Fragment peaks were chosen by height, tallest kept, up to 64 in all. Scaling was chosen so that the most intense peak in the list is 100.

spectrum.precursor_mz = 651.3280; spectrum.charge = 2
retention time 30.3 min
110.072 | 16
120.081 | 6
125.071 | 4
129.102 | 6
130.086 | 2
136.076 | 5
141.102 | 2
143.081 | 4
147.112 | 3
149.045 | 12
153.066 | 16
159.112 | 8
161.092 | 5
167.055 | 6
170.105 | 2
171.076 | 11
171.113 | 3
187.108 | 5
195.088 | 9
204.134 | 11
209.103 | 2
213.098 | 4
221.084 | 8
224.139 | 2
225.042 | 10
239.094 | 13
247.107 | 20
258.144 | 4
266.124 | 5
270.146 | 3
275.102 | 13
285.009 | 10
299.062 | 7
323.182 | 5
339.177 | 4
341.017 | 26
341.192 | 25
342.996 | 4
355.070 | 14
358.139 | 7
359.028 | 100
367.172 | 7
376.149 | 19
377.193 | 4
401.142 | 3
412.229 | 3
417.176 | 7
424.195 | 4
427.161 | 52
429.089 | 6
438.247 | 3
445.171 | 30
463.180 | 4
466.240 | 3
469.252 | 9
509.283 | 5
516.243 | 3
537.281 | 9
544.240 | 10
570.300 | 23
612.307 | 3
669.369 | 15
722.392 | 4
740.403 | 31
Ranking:
1. [Gln->pyro-Glu]-QYTSVAVTGAHGK (confidence 99%)
Mods: cyclisation to pyroglutamate on the N-terminus
Bond coverage: 11 of 12
From protein: UDP-N-acetylmuramate--L-alanine ligase (murC, A0A0B6AM56)
Location: 101-113
Protein's organism: Priestia megaterium
Precursor neutral mass: 1300.641 Da
Annotated peaks: immonium H 110.072, y1-H2O 129.102, y1-NH3 130.086, immonium Y 136.076, y1 147.112, y2-NH3 187.108, y2 204.134, a2 247.107, internal SVA 258.144, internal GAH 266.124, b2 275.102, y3-H2O 323.182, y3 341.192, b3-H2O 358.139, internal TGAH 367.172, b3 376.149, y4 412.229, b4-H2O 445.171, b4 463.180, y5 469.252, b5-H2O 544.240, y6 570.300, y7 669.369, y8-H2O 722.392, y8 740.403

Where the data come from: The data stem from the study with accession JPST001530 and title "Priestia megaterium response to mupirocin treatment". This one is from Priestia megaterium NBRC 15308 = ATCC 14581. The study examines the expression of two isoleucyl-tRNA synthetase genes (ileS1, constitutive; ileS2, stress-induced and conferring mupirocin resistance) in Priestia megaterium. Cells were grown under control conditions and with mupirocin, and their proteomes were analysed. Proteomic analysis of Priestia megaterium cells on a Q Exactive mass spectrometer. Conditions of this sample: strain: NBRC 15308 (ATCC 14581). enzyme=trypsin. The instrument was Q Exactive.